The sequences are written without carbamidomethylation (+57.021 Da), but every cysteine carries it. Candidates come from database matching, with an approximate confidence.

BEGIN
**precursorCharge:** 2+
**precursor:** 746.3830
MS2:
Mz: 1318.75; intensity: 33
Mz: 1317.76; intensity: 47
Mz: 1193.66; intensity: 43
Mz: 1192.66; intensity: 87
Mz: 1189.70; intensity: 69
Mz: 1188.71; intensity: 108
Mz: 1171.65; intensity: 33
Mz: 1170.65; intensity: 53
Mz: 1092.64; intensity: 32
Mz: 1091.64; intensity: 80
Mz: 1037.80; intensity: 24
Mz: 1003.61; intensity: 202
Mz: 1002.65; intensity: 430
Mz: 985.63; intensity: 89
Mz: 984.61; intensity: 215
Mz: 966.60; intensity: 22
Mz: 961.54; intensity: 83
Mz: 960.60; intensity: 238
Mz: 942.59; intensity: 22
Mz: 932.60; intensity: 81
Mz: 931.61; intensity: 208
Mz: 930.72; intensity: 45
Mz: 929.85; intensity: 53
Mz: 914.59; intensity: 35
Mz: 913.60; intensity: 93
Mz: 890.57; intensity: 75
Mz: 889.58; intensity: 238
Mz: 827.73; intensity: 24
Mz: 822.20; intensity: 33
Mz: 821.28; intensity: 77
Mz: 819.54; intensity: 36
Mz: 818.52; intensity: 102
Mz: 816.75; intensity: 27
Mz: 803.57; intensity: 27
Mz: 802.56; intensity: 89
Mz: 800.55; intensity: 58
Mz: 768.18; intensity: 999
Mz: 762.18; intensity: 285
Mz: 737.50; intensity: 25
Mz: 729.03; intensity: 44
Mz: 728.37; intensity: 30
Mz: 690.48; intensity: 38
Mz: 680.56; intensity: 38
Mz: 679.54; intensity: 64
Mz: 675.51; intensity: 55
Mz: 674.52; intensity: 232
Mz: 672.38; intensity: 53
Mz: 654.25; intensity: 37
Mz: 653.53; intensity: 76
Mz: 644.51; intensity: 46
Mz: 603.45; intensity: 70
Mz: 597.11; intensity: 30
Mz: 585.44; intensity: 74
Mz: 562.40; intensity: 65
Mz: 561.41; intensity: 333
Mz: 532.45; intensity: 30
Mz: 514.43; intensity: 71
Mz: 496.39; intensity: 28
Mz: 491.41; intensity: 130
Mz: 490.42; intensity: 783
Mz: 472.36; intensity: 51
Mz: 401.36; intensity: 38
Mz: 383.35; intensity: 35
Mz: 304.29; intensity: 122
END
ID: SVITMASQIAWER, high
Formula: C65H106N18O20S; Theoretical neutral mass: 1490.7551 Da; Precursor error: -2.5 ppm; Share of listed intensity explained: 71%; Bond coverage: 11 of 12; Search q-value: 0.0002; Species: Chlamydomonas reinhardtii; Observed mass: 1490.751 Da
Fragment assignments:
304.29  y2
490.42  y3
561.41  y4
674.52  y5
802.56  y6
889.58  y7
960.60  y8
1091.64  y9
1192.66  y10
653.53  y11^2
401.36  b4
532.45  b5
603.45  b6
690.48  b7
818.52  b8
931.61  b9
1002.65  b10
1188.71  b11
1317.76  b12
472.36  y3-H2O
942.59  y8-H2O
383.35  b4-H2O
514.43  b5-H2O
585.44  b6-H2O
672.38  b7-H2O
800.55  b8-H2O
913.60  b9-H2O
984.61  b10-H2O
1170.65  b11-H2O
737.50  prec-H2O^2
491.41  y3 M+1
562.40  y4 M+1
675.51  y5 M+1
803.57  y6 M+1
819.54  b8 M+1
890.57  y7 M+1
932.60  b9 M+1
961.54  y8 M+1
1003.61  b10 M+1
1092.64  y9 M+1
1189.70  b11 M+1
1193.66  y10 M+1
1318.75  b12 M+1

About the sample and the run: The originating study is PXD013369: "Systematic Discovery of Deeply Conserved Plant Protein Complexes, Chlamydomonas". Species sampled: Chlamydomonas reinhardtii. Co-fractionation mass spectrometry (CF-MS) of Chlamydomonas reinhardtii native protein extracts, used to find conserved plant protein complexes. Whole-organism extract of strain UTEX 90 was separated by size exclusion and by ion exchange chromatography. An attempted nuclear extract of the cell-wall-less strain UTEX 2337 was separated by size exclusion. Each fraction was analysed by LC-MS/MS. Sample conditions: run type: fraction series; strain: UTEX 2337 (cell wall-less); material: whole cells; extract: nuclear extract (CelLytic PN kit); method: size exclusion fractionation (BioSep-SEC-s4000), Orbitrap Fusion; fraction: 27. Protein digestion was performed with trypsin. Low-resolution MS/MS; allow 0.5 m/z on fragment masses.